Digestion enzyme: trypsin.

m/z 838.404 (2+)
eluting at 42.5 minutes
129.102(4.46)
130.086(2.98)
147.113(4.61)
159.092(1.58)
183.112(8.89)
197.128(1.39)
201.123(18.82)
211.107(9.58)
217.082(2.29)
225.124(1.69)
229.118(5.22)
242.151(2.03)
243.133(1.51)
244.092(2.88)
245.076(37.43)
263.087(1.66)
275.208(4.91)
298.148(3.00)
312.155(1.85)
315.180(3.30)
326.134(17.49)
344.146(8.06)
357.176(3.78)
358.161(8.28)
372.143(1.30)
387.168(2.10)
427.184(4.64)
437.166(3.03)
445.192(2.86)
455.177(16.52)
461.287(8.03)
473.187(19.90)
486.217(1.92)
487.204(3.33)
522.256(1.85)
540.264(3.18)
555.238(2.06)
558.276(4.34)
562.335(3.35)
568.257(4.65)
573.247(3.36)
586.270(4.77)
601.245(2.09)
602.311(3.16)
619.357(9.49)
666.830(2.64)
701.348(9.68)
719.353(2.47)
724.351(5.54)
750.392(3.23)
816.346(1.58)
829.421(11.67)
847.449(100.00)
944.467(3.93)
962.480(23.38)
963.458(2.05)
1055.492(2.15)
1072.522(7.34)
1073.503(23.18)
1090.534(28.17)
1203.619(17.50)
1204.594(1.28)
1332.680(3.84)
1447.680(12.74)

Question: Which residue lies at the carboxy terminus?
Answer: Lysine, symbol K.

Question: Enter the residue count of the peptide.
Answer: Peptide length = 14 residues.

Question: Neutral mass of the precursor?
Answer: Using (m/z − 1.00728) × 2, the mass is 1674.793 Da.

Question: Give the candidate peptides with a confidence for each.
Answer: EVDEIQDPMGTWKK, probability 0.99

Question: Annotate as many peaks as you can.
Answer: 129.10 y1-H2O, 130.09 y1-NH3, 147.11 y1, 159.09 imm(W), 201.12 a2, 211.11 b2-H2O, 217.08 internal-DE-CO, 225.12 internal-EI-H2O, 229.12 b2, 242.15 internal-IQ, 243.13 internal-EI, 244.09 internal-QD, 245.08 internal-DE, 275.21 y2, 315.18 internal-WK, 326.13 b3-H2O, 344.15 b3, 357.18 internal-IQD, 358.16 internal-DEI, 387.17 internal-PMGT, 445.19 a4, 455.18 b4-H2O, 461.29 y3, 473.19 b4, 486.22 internal-DEIQ, 558.28 a5, 562.34 y4, 568.26 b5-H2O, 573.25 internal-PMGTW, 586.27 b5, 602.31 y10^2, 619.36 y5, 666.83 y11^2, 701.35 internal-PMGTWK, 724.35 y12^2, 750.39 y6, 847.45 y7, 944.47 y8-H2O, 962.48 y8, 1072.52 y9-H2O, 1073.50 y9-NH3, 1090.53 y9, 1203.62 y10, 1447.68 y12

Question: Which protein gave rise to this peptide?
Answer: 5-oxoprolinase (SMACR_03136, A0A8S8ZXX1), residues 1338 to 1351.

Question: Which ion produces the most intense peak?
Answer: At m/z 847.449 the ion is y7, which denotes the last 7 residues (PMGTWKK), charge 1+.

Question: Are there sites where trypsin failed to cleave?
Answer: 1 found, after K13.